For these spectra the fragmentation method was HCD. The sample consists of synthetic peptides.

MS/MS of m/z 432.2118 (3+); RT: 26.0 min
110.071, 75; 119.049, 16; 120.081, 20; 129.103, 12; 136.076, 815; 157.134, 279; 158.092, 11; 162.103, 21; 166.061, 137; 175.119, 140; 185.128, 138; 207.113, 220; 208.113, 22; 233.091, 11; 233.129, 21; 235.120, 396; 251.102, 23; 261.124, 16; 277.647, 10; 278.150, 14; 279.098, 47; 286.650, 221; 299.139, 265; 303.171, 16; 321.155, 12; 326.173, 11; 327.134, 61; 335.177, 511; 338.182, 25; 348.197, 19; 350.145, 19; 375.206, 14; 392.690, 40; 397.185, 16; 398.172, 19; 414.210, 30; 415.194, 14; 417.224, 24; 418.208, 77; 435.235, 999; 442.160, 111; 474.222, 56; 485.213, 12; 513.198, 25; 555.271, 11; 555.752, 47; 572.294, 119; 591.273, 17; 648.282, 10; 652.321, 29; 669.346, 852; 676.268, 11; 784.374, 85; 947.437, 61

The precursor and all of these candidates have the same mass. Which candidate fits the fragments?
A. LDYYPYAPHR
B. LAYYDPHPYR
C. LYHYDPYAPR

Answer: B
Matched b and y ions per candidate: 2 for A, 14 for B and 3 for C.

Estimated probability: 99%
Fragment annotation: 110.071 immonium H, 136.076 immonium Y, 157.134 a2, 158.092 y1-NH3, 175.119 y1, 185.128 b2, 233.129 int. PY-CO, 235.120 int. PH, 251.102 int. YD-CO, 261.124 int. PY, 279.098 int. YD, 286.650 y4++, 299.139 int. YY-CO, 321.155 y2-NH3, 327.134 int. YY, 335.177 y5++, 338.182 y2, 350.145 int. DPH, 392.690 y6++, 398.172 int. AYY, 417.224 y3-H2O, 418.208 y3-NH3, 435.235 y3, 442.160 int. YYD, 474.222 y7++, 513.198 int. AYYD, 555.271 y4-NH3, 555.752 y8++, 572.294 y4, 591.273 y9++, 652.321 y5-NH3, 669.346 y5, 784.374 y6, 947.437 y7